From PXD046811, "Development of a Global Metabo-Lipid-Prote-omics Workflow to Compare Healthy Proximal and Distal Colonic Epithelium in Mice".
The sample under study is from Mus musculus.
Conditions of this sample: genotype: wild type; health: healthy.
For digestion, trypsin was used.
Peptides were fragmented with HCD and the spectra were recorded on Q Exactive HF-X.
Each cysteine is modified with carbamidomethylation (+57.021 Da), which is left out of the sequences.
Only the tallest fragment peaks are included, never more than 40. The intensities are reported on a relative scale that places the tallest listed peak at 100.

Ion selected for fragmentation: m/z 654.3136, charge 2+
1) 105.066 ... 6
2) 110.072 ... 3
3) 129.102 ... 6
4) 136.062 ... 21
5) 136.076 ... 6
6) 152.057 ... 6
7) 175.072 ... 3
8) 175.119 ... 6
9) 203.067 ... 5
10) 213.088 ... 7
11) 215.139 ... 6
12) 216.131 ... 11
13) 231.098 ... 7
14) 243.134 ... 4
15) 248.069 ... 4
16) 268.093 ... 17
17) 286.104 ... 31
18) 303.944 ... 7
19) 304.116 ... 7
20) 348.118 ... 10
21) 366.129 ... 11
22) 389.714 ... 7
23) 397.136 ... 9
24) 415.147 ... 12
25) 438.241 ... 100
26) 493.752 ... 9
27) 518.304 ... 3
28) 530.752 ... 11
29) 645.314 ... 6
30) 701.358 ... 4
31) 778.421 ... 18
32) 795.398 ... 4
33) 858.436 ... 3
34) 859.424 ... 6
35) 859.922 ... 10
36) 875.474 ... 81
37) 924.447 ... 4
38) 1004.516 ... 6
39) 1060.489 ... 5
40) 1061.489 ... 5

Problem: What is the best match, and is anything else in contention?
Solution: DSTEPPYSQKR
Estimated probability: 99%

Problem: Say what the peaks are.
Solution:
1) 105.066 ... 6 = n/a
2) 110.072 ... 3 = n/a
3) 129.102 ... 6 = n/a
4) 136.062 ... 21 = n/a
5) 136.076 ... 6 = imm(Y)
6) 152.057 ... 6 = n/a
7) 175.072 ... 3 = a2
8) 175.119 ... 6 = y1
9) 203.067 ... 5 = b2
10) 213.088 ... 7 = internal TE-H2O
11) 215.139 ... 6 = n/a
12) 216.131 ... 11 = n/a
13) 231.098 ... 7 = internal TE
14) 243.134 ... 4 = n/a
15) 248.069 ... 4 = n/a
16) 268.093 ... 17 = n/a
17) 286.104 ... 31 = b3-H2O
18) 303.944 ... 7 = n/a
19) 304.116 ... 7 = b3
20) 348.118 ... 10 = n/a
21) 366.129 ... 11 = n/a
22) 389.714 ... 7 = y6++
23) 397.136 ... 9 = n/a
24) 415.147 ... 12 = b4-H2O
25) 438.241 ... 100 = y7++
26) 493.752 ... 9 = y8-H2O++
27) 518.304 ... 3 = y4
28) 530.752 ... 11 = n/a
29) 645.314 ... 6 = prec-H2O++
30) 701.358 ... 4 = internal PPYSQK
31) 778.421 ... 18 = y6
32) 795.398 ... 4 = n/a
33) 858.436 ... 3 = n/a
34) 859.424 ... 6 = n/a
35) 859.922 ... 10 = n/a
36) 875.474 ... 81 = y7
37) 924.447 ... 4 = n/a
38) 1004.516 ... 6 = y8
39) 1060.489 ... 5 = n/a
40) 1061.489 ... 5 = n/a

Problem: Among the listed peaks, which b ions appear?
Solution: b2 and b3.

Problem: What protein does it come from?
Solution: Elongation factor 1-alpha 1 (Eef1a1, P10126), residues 156 to 166.